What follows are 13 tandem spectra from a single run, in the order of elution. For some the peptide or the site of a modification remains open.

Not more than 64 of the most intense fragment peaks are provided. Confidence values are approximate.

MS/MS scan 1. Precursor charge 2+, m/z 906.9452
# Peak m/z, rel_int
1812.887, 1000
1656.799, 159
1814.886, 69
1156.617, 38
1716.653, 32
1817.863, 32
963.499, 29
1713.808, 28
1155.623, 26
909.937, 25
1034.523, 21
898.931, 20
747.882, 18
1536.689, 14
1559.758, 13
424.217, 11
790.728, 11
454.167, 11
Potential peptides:
#1 VGPP[Oxidation]GPSGNAGPP[Oxidation]GPP[Oxidation]GPAGK [very weak, 25%]
Assigned peaks: 424.217 (b5); 963.499 (y11); 1034.523 (y12); 1559.758 (y18); 1656.799 (y19); 1713.808 (y20); 1812.887 (parent)

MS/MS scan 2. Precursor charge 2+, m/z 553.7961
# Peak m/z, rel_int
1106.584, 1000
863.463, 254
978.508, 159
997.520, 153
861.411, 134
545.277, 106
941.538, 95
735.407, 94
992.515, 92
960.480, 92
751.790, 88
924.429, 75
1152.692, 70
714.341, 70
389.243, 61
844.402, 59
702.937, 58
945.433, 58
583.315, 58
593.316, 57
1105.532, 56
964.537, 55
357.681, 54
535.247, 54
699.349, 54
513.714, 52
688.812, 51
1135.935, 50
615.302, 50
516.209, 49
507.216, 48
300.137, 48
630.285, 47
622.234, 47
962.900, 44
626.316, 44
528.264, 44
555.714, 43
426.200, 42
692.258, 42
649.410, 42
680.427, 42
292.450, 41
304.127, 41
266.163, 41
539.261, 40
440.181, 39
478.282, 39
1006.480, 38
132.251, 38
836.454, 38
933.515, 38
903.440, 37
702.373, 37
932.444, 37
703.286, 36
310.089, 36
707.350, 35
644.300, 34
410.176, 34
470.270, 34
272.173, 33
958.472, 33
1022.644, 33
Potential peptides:
#1 KDGAGDVAFVK [very strong, 98%]
Assigned peaks: 357.681 (b8++); 545.277 (parent-NH3++); 714.341 (b8); 735.407 (y7); 861.411 (b9); 863.463 (y9); 960.480 (b10); 1106.584 (parent)

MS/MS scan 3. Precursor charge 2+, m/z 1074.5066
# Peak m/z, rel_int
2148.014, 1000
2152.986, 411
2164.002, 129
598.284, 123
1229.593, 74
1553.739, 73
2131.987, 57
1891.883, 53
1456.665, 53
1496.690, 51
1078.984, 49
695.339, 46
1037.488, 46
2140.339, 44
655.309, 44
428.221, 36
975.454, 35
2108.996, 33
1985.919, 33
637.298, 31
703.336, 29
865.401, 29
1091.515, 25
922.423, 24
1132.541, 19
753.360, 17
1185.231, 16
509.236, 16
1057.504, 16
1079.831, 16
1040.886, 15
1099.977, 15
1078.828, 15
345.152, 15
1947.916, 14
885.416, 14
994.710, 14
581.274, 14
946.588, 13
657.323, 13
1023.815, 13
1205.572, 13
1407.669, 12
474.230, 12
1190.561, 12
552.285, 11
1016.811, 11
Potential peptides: no peptide assigned

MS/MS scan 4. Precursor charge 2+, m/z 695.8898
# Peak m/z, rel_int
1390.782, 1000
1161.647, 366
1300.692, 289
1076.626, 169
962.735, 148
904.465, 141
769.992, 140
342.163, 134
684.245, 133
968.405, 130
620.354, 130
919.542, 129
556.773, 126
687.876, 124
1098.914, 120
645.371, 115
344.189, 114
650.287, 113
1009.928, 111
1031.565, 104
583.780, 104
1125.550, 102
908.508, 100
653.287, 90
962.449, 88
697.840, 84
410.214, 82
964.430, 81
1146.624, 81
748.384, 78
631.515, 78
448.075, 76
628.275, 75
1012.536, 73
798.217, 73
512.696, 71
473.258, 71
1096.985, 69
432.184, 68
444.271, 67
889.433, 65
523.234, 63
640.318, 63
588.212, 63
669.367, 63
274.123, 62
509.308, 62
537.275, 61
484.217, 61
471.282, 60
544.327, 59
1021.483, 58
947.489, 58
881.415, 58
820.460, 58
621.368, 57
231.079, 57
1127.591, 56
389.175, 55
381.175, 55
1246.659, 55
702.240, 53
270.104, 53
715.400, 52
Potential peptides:
#1 TKNQVSLTC[Carbamidomethyl]LVK [strong, 85%]
Assigned peaks: 344.189 (b3); 620.354 (y5); 645.371 (y11++); 820.460 (y7); 919.542 (y8); 1127.591 (b10-H2O); 1161.647 (y10); 1390.782 (parent)

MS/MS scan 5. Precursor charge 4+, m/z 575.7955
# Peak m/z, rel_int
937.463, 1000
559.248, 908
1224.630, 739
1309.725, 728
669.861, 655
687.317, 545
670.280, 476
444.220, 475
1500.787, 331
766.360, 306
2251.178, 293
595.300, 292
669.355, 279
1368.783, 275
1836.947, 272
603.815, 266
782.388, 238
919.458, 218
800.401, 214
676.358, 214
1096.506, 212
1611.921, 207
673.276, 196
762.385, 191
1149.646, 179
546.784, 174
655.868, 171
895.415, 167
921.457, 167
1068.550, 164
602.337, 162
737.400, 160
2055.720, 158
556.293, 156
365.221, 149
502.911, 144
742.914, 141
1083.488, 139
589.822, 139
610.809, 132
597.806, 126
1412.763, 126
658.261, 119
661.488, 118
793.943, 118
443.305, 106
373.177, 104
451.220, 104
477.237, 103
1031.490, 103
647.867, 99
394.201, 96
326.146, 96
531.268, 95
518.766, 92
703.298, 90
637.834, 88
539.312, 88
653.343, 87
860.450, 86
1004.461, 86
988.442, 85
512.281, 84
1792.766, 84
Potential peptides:
#1 KLISVDTEHSNIYLQN[Deamidated]GPDR [strong, 90%]
Assigned peaks: 444.220 (y4); 512.281 (b9++); 546.784 (b10-H2O++); 559.248 (y5); 603.815 (b11-H2O++); 669.355 (b12++); 670.280 (y6-NH3); 687.317 (y6); 782.388 (y7-H2O); 800.401 (y7); 1224.630 (b11); 1500.787 (b13)

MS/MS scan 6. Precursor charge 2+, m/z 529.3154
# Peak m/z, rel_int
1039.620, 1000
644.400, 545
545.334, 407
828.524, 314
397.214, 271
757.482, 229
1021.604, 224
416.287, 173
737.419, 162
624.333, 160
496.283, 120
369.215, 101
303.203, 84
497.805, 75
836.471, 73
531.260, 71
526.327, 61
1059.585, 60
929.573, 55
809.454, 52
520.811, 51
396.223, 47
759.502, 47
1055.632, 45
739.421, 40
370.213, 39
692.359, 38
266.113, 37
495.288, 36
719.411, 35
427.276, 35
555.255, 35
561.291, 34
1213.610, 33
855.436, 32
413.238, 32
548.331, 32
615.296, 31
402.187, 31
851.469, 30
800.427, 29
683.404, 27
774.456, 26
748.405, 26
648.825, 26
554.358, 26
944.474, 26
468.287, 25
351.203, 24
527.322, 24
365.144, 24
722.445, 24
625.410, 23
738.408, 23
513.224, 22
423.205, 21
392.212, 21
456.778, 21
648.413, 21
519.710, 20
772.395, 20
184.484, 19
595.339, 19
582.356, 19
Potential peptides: unassigned

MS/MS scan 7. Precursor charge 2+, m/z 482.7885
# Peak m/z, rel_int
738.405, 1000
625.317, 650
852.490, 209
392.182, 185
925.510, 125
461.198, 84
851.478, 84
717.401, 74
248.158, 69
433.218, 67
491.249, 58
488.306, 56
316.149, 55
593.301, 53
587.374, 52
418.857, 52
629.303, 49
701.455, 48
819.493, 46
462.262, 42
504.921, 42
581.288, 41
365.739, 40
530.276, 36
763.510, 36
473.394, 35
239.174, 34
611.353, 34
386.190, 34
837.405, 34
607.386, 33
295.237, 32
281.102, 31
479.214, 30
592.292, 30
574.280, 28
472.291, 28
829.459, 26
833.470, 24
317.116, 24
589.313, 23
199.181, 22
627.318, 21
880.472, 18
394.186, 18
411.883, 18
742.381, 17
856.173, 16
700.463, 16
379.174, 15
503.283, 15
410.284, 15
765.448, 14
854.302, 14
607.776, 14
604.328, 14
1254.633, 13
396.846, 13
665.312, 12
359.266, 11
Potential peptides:
#1 LLIYAASTL [strong, 95%]
Assigned peaks: 199.181 (a2); 462.262 (y5); 625.317 (y6); 738.405 (y7); 833.470 (b8); 851.478 (y8)

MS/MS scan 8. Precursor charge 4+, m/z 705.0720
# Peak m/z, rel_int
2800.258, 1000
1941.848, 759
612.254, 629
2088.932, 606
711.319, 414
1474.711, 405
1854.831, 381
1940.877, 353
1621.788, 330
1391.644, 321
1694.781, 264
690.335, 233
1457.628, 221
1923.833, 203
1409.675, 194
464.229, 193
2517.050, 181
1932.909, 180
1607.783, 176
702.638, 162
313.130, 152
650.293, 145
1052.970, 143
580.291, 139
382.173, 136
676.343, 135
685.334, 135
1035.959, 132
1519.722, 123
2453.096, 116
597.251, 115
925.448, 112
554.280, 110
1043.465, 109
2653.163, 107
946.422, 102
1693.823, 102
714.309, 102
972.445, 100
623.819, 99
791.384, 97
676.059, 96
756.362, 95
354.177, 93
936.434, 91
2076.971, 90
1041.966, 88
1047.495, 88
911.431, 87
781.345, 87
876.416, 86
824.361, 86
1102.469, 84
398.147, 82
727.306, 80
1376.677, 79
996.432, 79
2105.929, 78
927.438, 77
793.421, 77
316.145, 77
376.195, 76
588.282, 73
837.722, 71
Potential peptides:
#1 WQQGNVFSC[Carbamidomethyl]SVM[Oxidation]HEALHNHYTQK [very weak, 25%]
Assigned peaks: 464.229 (y7++); 597.251 (b5-NH3); 676.343 (y5); 927.438 (y7); 1052.970 (y17++); 2653.163 (b22-H2O)

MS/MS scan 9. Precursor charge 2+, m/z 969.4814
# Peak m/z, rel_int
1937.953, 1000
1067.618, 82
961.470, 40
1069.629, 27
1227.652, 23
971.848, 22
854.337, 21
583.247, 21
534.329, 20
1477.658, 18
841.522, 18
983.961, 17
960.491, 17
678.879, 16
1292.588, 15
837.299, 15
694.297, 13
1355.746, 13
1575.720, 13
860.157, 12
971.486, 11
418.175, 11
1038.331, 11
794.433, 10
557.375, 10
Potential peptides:
#1 QGFSYQC[Carbamidomethyl]PQ[Deamidated]GQVIVAVR [strong, 85%]
Assigned peaks: 557.375 (y5); 583.247 (b5); 841.522 (y8); 1067.618 (y10); 1227.652 (y11); 1575.720 (b14-H2O); 1937.953 (parent)

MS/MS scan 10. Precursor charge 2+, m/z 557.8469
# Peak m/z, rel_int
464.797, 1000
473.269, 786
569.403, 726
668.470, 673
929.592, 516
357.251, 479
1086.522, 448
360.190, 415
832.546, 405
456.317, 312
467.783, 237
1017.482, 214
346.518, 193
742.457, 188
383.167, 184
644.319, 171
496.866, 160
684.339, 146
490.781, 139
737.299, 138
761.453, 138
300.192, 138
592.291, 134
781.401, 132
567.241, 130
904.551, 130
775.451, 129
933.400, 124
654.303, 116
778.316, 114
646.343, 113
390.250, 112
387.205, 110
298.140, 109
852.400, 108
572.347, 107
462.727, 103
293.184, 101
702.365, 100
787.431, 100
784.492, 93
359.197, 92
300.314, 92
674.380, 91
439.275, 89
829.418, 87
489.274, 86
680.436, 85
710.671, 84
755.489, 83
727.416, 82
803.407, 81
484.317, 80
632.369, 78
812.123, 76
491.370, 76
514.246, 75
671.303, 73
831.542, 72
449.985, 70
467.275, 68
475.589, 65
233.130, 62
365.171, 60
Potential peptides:
#1 SVPYVIVPLK [very strong, 99%]
Assigned peaks: 357.251 (y3); 360.190 (int. VPY); 456.317 (y4); 464.797 (y8++); 569.403 (y5); 572.347 (int. PYVIV); 668.470 (y6); 831.542 (y7)

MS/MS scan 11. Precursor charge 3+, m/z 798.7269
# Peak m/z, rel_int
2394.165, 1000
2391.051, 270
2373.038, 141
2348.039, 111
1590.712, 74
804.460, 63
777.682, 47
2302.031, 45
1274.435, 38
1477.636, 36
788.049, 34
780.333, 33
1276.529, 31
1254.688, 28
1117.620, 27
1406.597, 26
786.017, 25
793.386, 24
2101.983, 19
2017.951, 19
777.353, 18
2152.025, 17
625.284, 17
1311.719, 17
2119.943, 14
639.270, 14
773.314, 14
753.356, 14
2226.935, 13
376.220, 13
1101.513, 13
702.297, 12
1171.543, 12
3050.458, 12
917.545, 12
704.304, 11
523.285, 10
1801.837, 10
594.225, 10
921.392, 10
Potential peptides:
#1 [Carbamidomethyl]-KGDTFSC[Carbamidomethyl]MVGHEALPLAFTQK [very weak, 25%]
#2 K[Carbamidomethyl]GDTFSC[Carbamidomethyl]MVGHEALPLAFTQK [very weak, 5%]
Assigned peaks (first sequence): 376.220 (y3); 523.285 (y4); 639.270 (b11++); 804.460 (y7); 917.545 (y8); 1117.620 (y10); 1254.688 (y11); 1311.719 (y12); 1406.597 (b12); 1477.636 (b13); 1590.712 (b14); 2101.983 (b19-H2O); 2152.025 (y19); 2394.165 (parent)

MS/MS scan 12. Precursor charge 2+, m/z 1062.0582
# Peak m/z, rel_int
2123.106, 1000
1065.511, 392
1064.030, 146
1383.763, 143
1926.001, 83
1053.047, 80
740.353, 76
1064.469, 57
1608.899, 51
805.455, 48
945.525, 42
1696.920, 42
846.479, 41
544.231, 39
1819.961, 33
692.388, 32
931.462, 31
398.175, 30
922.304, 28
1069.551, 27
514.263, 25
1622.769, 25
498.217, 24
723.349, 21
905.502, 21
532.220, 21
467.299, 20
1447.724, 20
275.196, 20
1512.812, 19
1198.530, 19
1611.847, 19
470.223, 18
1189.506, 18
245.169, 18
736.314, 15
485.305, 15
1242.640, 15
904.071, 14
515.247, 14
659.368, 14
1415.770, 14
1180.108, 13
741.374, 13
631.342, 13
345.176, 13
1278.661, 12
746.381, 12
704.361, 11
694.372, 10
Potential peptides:
#1 VVN[Deamidated]NSPQPQNVVFDVQIPK [weak, 40%]
#2 VVNN[Deamidated]SPQPQNVVFDVQIPK [very weak, 20%]
#3 VVNNSPQ[Deamidated]PQNVVFDVQIPK [very weak, 15%]
Assigned peaks (first sequence): 467.299 (y4-H2O); 485.305 (y4); 498.217 (b5-NH3); 515.247 (b5); 692.388 (y12++); 740.353 (b7); 846.479 (y7); 945.525 (y8); 1053.047 (parent-H2O++); 1383.763 (y12); 1608.899 (y14); 2123.106 (parent)

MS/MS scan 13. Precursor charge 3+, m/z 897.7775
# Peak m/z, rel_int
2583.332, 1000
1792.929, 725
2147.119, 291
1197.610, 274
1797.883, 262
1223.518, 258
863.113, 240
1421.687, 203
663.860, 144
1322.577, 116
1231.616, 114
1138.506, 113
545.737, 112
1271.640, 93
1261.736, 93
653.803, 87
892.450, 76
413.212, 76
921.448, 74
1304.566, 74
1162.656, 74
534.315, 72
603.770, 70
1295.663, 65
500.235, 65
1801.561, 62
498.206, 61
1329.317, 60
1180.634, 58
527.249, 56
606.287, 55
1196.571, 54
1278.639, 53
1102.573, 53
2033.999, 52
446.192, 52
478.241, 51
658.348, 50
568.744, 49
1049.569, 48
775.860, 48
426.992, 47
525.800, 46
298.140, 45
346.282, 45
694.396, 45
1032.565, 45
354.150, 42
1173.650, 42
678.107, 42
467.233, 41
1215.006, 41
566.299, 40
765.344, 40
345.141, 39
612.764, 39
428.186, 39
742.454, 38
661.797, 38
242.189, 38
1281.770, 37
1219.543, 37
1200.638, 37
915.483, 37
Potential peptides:
#1 TQDTVIALDALSAYWIASHTTEER [weak, 60%]
Assigned peaks: 345.141 (b3); 428.186 (b4-H2O); 446.192 (b4); 527.249 (b5-H2O); 606.287 (y10-H2O++); 658.348 (b6); 775.860 (y13++); 1231.616 (y22++); 1295.663 (y23++); 2033.999 (y18); 2147.119 (y19)

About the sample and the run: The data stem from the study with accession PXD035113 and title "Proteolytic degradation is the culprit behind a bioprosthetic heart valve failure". The analysed material came from Homo sapiens. Leaflet tissue homogenised in T-PER with protease inhibitors, acetone precipitation, urea, DTT/iodoacetamide, trypsin digestion, C18 ZipTip desalting; nanoUHPLC C18 (Bruker Fifteen column), timsTOF Pro DDA-PASEF, positive mode. Proteins were proteolysed with trypsin.